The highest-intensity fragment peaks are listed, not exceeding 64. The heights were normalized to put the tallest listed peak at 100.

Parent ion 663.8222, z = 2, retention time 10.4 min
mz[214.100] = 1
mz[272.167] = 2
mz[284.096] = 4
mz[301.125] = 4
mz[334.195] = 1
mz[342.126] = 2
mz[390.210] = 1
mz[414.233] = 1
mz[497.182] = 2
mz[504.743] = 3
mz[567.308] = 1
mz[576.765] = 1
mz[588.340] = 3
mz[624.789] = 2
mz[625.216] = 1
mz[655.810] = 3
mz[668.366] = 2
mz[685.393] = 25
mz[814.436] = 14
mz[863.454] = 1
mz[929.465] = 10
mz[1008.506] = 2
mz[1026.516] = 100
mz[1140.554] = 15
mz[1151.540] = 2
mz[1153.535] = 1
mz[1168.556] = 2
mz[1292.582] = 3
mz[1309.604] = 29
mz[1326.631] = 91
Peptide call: WNPDEPTSKPR
Certainty: firm, 99%
Modified residues: none | Calculated mass: 1325.6364 Da | Error: -4.9 ppm | Bond coverage: 8 of 10 | From protein: Succinate dehydrogenase [ubiquinone] iron-sulfur subunit, mitochondrial (PDIGIT_LOCUS14779, A0A9W4USW5) | Location: 84-94 | Protein's organism: Periconia digitata | Neutral mass: 1325.630 Da | Order not shown by the fragments: T7-K9
Ions assigned: 272.167 y2 | 284.096 b2-NH3 | 301.125 b2 | 334.195 y6-H2O(2+) | 342.126 internal PDE | 414.233 internal PTSK | 576.765 b10(2+) | 588.340 y5 | 625.216 b5-NH3 | 668.366 y6-NH3 | 685.393 y6 | 814.436 y7 | 929.465 y8 | 1008.506 y9-H2O | 1026.516 y9 | 1140.554 y10 | 1326.631 parent

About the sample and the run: Source organism: Periconia digitata. Experimental condition: strain: Y3 (CNCM I-4278); material: mycelium. Digestion was done with trypsin. The spectra were recorded on timsTOF Pro.